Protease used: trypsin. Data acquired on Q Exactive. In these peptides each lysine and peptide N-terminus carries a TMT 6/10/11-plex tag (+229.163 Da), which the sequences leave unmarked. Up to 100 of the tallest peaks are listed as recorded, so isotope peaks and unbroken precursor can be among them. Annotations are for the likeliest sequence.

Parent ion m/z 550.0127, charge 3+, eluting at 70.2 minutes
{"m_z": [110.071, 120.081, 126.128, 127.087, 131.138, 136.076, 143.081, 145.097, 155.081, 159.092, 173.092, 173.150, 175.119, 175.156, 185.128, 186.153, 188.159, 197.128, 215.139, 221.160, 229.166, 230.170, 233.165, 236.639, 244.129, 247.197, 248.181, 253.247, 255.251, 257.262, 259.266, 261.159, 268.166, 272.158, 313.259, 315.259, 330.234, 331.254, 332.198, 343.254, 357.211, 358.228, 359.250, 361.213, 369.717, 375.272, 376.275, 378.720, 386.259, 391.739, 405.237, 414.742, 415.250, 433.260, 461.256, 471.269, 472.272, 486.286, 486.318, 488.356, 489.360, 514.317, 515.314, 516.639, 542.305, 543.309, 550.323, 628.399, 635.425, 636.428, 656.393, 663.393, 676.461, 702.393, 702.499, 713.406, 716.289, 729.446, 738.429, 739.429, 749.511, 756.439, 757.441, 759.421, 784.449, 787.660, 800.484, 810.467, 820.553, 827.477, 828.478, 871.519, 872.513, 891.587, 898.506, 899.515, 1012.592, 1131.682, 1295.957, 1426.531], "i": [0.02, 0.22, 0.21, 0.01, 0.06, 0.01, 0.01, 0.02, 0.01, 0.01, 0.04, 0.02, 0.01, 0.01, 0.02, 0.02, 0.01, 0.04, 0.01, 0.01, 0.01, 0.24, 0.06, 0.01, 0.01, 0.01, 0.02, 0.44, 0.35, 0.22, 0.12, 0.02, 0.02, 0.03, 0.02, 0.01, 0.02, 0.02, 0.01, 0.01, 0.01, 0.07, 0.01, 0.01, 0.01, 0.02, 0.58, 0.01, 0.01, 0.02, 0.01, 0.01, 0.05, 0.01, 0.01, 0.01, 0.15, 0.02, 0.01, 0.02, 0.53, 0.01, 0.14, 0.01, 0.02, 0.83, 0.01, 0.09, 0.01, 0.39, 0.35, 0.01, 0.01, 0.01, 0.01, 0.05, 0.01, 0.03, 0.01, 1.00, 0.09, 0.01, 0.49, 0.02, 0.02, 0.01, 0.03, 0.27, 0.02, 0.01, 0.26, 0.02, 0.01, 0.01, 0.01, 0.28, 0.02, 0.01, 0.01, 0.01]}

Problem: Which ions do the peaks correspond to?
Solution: 120.081 is immonium F | 126.128 is reporter ion | 131.138 is reporter ion | 143.081 is int AA | 145.097 is int TA-28 | 155.081 is int TA-18 | 173.092 is int TA | 185.128 is int AI | 197.128 is int IT-18 | 215.139 is int IT | 230.170 is whole tag | 233.165 is int LF-28 | 244.129 is int TAA | 261.159 is int LF | 330.234 is a(1) | 332.198 is int ALF | 357.211 is int AITA | 358.228 is b(1) | 359.250 is y(1)-17 | 376.275 is y(1) | 415.250 is b(2) | 472.272 is b(3) | 489.360 is y(2) | 515.314 is a(4) | 543.309 is b(4) | 628.399 is a(5) | 636.428 is y(3) | 656.393 is b(5) | 729.446 is a(6) | 739.429 is b(6)-18 | 749.511 is y(4) | 757.441 is b(6) | 800.484 is a(7) | 810.467 is b(7)-18 | 820.553 is y(5) | 828.478 is b(7) | 871.519 is a(8) | 891.587 is y(6) | 899.515 is b(8) | 1012.592 is b(9)

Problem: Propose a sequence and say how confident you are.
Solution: {"QGGAITAALFLK": "very strong"}

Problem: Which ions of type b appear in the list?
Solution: b1, b2, b3, b4, b5, b6, b7, b8 and b9.

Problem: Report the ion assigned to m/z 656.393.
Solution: m/z 656.393 represents b(5), namely the first 5 residues (QGGAI), charge 1+.

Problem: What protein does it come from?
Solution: Leucine aminopeptidase 1 (KIW84_010593, A0A9D4YLM9, Pisum sativum), residues 517 to 528.